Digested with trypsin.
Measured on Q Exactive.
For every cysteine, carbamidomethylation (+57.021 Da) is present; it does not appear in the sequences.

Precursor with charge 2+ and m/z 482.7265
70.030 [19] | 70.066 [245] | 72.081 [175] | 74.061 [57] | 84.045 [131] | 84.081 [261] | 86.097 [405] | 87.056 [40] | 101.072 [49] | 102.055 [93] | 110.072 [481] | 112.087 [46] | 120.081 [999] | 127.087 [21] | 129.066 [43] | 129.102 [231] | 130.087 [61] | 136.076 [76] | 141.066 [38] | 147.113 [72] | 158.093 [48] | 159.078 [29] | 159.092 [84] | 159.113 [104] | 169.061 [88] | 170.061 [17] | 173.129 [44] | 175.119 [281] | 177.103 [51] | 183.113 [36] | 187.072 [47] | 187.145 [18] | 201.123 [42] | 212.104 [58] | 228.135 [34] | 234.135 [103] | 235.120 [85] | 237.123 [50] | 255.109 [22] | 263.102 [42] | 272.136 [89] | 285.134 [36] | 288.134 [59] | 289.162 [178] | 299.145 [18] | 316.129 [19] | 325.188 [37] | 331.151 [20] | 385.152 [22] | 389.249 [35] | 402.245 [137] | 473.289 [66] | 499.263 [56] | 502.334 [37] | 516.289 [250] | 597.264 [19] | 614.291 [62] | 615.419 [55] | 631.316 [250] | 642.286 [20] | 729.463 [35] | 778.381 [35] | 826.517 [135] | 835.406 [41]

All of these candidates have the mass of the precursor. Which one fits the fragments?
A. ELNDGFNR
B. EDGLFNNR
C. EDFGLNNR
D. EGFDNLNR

Candidate D. The b and y ions that match come to 3 for A, 3 for B, 4 for C and 8 for D.

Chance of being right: 99%
Ion assignments:
m/z 120.08: Imm-F
m/z 86.10: Imm-L/I
m/z 175.12: y1
m/z 631.32: y5
m/z 516.29: y4
m/z 289.16: y2
m/z 402.25: y3
m/z 84.05: Imm-E-H2O
m/z 102.06: a1
m/z 272.14: y2-NH3
m/z 169.06: b2-H2O
m/z 614.29: y5-NH3
m/z 499.26: y4-NH3
m/z 158.09: y1-NH3
m/z 187.07: b2
m/z 112.09: Imm-R-NH3
m/z 263.10: int FD
m/z 835.41: y7
m/z 87.06: Imm-N
m/z 778.38: y6
m/z 228.14: int NL
m/z 159.08: a2
m/z 316.13: b3-H2O